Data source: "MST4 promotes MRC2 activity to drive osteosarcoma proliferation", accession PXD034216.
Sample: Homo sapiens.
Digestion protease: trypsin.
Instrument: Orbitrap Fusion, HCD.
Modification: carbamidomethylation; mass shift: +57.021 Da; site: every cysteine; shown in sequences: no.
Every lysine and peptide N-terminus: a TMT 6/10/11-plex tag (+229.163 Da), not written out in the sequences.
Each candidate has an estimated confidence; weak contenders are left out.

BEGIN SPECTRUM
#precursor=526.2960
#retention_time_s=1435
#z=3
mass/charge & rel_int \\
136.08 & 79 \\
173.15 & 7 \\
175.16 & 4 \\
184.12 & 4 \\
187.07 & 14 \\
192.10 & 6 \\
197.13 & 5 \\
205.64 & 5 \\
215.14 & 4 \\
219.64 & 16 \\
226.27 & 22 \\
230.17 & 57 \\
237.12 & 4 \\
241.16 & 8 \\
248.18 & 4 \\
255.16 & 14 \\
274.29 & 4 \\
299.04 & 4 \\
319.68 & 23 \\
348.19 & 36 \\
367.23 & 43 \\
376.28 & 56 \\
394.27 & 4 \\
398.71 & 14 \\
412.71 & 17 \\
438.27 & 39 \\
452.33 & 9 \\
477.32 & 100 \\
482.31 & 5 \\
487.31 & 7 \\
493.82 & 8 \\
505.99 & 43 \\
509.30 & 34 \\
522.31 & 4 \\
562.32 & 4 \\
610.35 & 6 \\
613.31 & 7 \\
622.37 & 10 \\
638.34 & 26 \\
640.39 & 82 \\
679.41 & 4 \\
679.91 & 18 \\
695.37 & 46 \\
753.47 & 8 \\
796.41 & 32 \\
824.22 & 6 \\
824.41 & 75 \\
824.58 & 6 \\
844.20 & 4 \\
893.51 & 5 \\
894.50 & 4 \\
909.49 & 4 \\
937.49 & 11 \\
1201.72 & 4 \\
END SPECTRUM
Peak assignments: y1 at 376.28, y2 at 477.32, y3 at 640.39, y4 at 753.47, b1 at 367.23, b1^2 at 184.12, b2 at 438.27, b2^2 at 219.64, b3 at 509.30, b3^2 at 255.16, b4 at 638.34, b4^2 at 319.68, b5 at 695.37, b5^2 at 348.19, b6 at 824.41, b6^2 at 412.71, b7 at 937.49, y3-H2O at 622.37, a4 at 610.35, a6 at 796.41, int(EG) at 187.07, Y immonium at 136.08, whole tag at 230.17
Proposed peptide: HAAEGEIYTK
Confidence in the match: confident
Modifications: only the fixed ones | Calculated mass: 1575.8663 Da | Bond coverage: 9 of 9 | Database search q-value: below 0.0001 | Protein match: Exocyst complex component 6 (EXOC6, Q8TAG9)